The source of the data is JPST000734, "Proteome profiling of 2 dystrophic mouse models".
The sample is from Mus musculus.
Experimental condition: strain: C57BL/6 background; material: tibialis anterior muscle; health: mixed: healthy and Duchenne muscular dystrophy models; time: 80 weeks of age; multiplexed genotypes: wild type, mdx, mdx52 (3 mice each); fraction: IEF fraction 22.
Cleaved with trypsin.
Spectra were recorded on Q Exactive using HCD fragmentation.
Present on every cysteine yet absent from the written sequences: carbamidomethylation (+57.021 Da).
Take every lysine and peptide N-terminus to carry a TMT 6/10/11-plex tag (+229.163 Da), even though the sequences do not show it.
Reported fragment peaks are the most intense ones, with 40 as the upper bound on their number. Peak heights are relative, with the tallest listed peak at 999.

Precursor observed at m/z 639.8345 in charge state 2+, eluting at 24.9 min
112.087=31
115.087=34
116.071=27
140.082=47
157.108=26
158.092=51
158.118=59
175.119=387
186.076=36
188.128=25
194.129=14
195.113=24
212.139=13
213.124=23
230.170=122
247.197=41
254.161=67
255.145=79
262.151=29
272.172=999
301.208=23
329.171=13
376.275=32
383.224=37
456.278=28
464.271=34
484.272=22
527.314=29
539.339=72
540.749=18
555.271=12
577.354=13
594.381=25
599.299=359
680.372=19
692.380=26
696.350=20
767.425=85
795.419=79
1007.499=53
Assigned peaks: 175.119 [y1] | 272.172 [y2] | 680.372 [y6] | 383.224 [b1] | 484.272 [b2] | 599.299 [b3] | 696.350 [b4] | 795.419 [b5] | 1007.499 [b7] | 157.108 [y1-H2O] | 158.092 [y1-NH3] | 254.161 [y2-H2O] | 255.145 [y2-NH3] | 456.278 [a2] | 767.425 [a5] | 112.087 [imm R-NH3] | 230.170 [whole tag]
Peptide: H[Oxidation]TDPVPDPR
Confidence in the match: highly likely, 90%
Could also be: none found
PTMs: oxidation on H1
Theoretical neutral mass: 1277.6567 Da
Precursor error: -1.8 ppm
Explained intensity: 79%
Backbone bonds with an ion: 7 of 8
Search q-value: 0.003
Observed mass: 1277.654 Da
Residues whose order the peaks leave open: P6-D7